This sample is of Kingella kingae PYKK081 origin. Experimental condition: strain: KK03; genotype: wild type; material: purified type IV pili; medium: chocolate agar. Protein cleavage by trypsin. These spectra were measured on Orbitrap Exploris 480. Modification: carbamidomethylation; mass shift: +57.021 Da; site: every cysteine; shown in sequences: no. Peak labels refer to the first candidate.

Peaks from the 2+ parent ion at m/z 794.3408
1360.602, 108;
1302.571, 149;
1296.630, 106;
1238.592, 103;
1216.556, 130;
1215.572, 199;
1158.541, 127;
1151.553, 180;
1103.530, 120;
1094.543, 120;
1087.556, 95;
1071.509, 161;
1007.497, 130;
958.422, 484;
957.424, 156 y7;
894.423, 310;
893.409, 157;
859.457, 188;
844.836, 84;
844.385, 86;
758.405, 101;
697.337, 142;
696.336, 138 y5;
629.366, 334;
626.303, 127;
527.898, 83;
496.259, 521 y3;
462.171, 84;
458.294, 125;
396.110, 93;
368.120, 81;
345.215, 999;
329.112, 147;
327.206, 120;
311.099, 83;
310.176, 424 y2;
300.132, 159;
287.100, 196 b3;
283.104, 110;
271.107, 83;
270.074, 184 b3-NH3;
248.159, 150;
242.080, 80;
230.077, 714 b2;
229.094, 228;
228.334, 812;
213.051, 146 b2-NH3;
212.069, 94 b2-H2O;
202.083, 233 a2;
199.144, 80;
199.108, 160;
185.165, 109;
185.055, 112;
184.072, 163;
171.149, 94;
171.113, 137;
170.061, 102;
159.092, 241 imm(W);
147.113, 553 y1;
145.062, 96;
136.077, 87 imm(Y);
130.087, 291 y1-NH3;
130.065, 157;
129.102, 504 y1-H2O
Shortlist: {"NDGSGSINM(ox)AEWYK": "confident, 99%"}
Monoisotopic mass: 1586.6671 Da
Error: -0.0 ppm
Share of listed intensity explained: 35%
Bond coverage: 7 of 13
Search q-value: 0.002
Neutral mass: 1586.667 Da
Order taken from the database: N1-D2, S4-I7, N8-M9, A10-E11